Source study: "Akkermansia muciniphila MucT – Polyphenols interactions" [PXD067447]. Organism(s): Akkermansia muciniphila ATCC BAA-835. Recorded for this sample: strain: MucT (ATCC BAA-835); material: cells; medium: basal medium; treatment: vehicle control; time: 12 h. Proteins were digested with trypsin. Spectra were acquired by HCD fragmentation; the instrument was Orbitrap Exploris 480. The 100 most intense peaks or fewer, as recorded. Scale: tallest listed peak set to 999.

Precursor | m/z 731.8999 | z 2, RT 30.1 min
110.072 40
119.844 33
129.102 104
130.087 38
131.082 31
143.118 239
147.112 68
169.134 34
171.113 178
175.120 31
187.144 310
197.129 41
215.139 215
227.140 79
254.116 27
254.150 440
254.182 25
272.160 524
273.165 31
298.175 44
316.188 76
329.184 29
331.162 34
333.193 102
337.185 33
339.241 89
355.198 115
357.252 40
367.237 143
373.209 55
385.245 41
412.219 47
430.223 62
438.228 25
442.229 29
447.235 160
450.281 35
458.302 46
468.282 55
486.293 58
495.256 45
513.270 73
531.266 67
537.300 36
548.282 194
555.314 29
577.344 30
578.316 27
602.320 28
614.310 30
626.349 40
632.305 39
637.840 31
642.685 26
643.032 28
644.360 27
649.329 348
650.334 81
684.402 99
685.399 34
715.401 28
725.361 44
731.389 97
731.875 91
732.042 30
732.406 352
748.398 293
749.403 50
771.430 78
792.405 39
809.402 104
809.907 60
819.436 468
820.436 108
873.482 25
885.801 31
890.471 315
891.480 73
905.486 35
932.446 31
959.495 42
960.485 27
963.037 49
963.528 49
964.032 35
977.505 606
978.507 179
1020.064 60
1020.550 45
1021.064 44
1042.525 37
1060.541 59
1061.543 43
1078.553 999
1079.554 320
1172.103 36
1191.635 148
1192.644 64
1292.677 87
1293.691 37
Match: GITITSAAVTTNWK, probability 99%
Modified residues: none | Theoretical neutral mass: 1461.7827 Da | From protein: Elongation factor G (fusA, B2UMU2) | Protein's organism: Akkermansia muciniphila | Neutral mass: 1461.785 Da
Peak annotations: 1078.553 -> y10; 977.505 -> y9; 272.160 -> b3; 819.436 -> y7; 254.150 -> b3-H2O; 649.329 -> y5; 1079.554 -> y10 13C; 890.471 -> y8; 187.144 -> int IT-CO; 748.398 -> y6; 143.118 -> a2; 215.139 -> int IT; 548.282 -> y4; 978.507 -> y9 13C; 171.113 -> b2; 447.235 -> y3; 1191.635 -> y11; 367.237 -> b4-H2O; 820.436 -> y7 13C; 129.102 -> y1-H2O; 333.193 -> y2; 1292.677 -> y12; 650.334 -> y5 13C; 316.188 -> int TIT; 891.480 -> y8 13C; 147.112 -> y1; 1192.644 -> y11 13C; 1060.541 -> y10-H2O; 486.293 -> b5; 373.209 -> int ITSA; 468.282 -> b5-H2O; 749.403 -> y6 13C; 298.175 -> int TIT-H2O; 1061.543 -> y10-H2O 13C; 959.495 -> y9-H2O; 385.245 -> b4; 197.129 -> int IT-H2O; 357.252 -> a4; 626.349 -> b7-H2O; 632.305 -> y5-NH3; 130.087 -> y1-NH3; 1293.691 -> y12 13C; 331.162 -> int TSAA; 273.165 -> b3 13C; 637.840 -> y12-H2O^2; 555.314 -> b6-H2O; 329.184 -> int SAAV; 715.401 -> b8; 960.485 -> y9-NH3; 644.360 -> b7